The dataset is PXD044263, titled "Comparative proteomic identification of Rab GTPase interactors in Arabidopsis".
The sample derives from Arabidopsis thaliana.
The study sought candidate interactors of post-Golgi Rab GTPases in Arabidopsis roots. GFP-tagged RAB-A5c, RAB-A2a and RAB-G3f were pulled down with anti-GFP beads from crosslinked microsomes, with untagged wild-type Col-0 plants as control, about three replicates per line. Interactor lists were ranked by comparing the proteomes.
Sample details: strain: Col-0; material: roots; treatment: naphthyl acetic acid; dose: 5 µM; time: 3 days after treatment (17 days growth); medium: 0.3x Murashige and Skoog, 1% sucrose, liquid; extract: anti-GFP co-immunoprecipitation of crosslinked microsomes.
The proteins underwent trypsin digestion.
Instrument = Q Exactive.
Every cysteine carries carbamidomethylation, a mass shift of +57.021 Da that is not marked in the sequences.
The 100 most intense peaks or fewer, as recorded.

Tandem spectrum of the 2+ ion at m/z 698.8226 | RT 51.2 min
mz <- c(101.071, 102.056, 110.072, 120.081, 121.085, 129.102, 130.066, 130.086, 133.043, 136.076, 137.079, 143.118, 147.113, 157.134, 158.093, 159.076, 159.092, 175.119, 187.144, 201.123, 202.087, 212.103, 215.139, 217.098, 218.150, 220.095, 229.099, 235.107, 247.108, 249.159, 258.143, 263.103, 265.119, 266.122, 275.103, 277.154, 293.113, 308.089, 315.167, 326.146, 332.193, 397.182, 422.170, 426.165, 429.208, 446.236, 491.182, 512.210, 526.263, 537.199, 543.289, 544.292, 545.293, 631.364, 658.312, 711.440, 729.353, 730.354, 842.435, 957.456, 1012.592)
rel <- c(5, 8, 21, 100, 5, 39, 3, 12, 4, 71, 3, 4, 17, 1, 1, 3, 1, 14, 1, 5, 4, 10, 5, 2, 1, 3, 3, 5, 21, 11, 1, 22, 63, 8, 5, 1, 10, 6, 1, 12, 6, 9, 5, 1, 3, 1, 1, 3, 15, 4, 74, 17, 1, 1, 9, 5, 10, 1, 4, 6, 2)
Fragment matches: 147.11 = y1 +K | 218.15 = y2 +A | 332.19 = y3 +N | 446.24 = y4 +N | 543.29 = y5 +P | 658.31 = y6 +D | 729.35 = y7 +A | 842.44 = y8 +L | 957.46 = y9 +D | 293.11 = b2 +EY | 129.10 = y1-H2O | 130.09 = y1-NH3 | 201.12 = y2-NH3 | 315.17 = y3-NH3 | 429.21 = y4-NH3 | 526.26 = y5-NH3 | 275.10 = b2-H2O | 422.17 = b3-H2O | 537.20 = b4-H2O | 102.06 = a1 | 265.12 = a2 | 212.10 = PN internal | 235.11 = FD-CO internal | 263.10 = FD internal | 326.15 = PNN internal | 397.18 = PNNA internal | 426.17 = YFD internal | 120.08 = immonium F | 136.08 = immonium Y | 121.09 = immonium F M+1 | 137.08 = immonium Y M+1 | 266.12 = a2 M+1 | 544.29 = y5 M+1 | 545.29 = y5 M+2 | 730.35 = y7 M+1
Sequence: EYFDLADPNNAK (prob. 99%)
Modified residues: none; Formula: C62H89N15O22; Monoisotopic mass: 1395.6307 Da; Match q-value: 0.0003; Precursor neutral mass: 1395.631 Da; Order not fixed by the main ion series: E1-Y2